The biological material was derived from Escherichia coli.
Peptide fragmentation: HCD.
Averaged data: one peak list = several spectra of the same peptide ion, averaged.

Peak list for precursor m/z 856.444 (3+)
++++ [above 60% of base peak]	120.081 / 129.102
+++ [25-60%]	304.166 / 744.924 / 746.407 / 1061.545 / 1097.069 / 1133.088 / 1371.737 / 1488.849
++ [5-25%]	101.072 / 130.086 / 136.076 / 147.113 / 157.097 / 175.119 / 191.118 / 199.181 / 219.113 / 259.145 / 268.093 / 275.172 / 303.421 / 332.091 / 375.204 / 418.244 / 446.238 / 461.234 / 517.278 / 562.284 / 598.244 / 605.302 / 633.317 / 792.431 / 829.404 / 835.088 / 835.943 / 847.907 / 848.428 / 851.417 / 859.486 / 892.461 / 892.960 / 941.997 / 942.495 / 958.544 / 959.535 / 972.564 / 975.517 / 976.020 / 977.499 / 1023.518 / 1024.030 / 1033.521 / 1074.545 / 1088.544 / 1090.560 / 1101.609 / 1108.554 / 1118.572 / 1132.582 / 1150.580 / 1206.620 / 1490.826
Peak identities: 147.113 -> y1 +K | 275.172 -> y3 +GA | 461.234 -> y5 +GE | 562.284 -> y6 +T | 633.317 -> y7 +A | 746.407 -> y8 +I | 859.486 -> y9 +I | 972.564 -> y10 +I | 1488.849 -> y14 | 744.924 -> y14 2+ | 975.517 -> y18 2+ | 1061.545 -> y20 2+ +GD | 1097.069 -> y21 2+ +A | 1132.582 -> y22 2+ +A | 157.097 -> b2 +GV | 304.166 -> b3 +F | 375.204 -> b4 +A | 446.238 -> b5 +A | 130.086 -> y1-NH3 | 1024.030 -> y19-H2O 2+ | 1088.544 -> y21-NH3 2+ | 129.102 -> a2 | 418.244 -> a5 | 191.118 -> int. FA-CO | 219.113 -> int. FA | 517.278 -> int. PYKQ | 101.072 -> imm Q | 120.081 -> imm F | 136.076 -> imm Y | 976.020 -> y18 2+ iso1 | 1133.088 -> y22 2+ iso1
ID: GVFAAGDC[Carbamidomethyl]TTVPYKQIIIATGEGAK
Match probability: 99%
Formula: C114H183N29O36S | Backbone bonds with an ion: 14 of 24 | Species: Escherichia coli